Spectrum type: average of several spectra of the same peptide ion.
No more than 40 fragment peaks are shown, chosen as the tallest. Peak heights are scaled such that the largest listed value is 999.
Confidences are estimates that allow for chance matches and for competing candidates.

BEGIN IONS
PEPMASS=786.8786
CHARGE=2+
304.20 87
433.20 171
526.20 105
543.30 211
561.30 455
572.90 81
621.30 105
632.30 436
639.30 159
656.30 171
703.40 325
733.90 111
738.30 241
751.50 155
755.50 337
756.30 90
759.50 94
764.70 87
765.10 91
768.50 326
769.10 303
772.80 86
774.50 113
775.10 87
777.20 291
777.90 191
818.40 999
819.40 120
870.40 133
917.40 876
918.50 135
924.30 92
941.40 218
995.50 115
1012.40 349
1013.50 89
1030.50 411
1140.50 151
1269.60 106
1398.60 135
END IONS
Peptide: GIENEIVDAAQEER (0.99)
Modified residues: none
Formula: C64H105N19O27
Explained intensity: 75%
Bond coverage: 9 of 13
Source protein: Chorismate mutase (aro7, O13739)
Protein's organism: Schizosaccharomyces pombe
Order not shown by the fragments: G1-E5
Annotation: 304.20 = y(2) | 433.20 = y(3) | 526.20 = b(5)-NH3 | 543.30 = b(5) | 561.30 = y(4) | 632.30 = y(5) | 639.30 = b(6)-NH3 | 656.30 = b(6) | 703.40 = y(6) | 738.30 = b(7)-NH3 | 755.50 = b(7) | 777.90 = p-H2O++ | 818.40 = y(7) | 819.40 = y(7) 13C | 870.40 = b(8) | 917.40 = y(8) | 918.50 = y(8) 13C | 941.40 = b(9) | 995.50 = b(10)-NH3 | 1012.40 = b(10) | 1030.50 = y(9) | 1140.50 = b(11) | 1269.60 = b(12) | 1398.60 = b(13)

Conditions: Origin (species): Schizosaccharomyces pombe. Fragmentation type: CID. The fragment scans are low resolution (about ±0.5 m/z).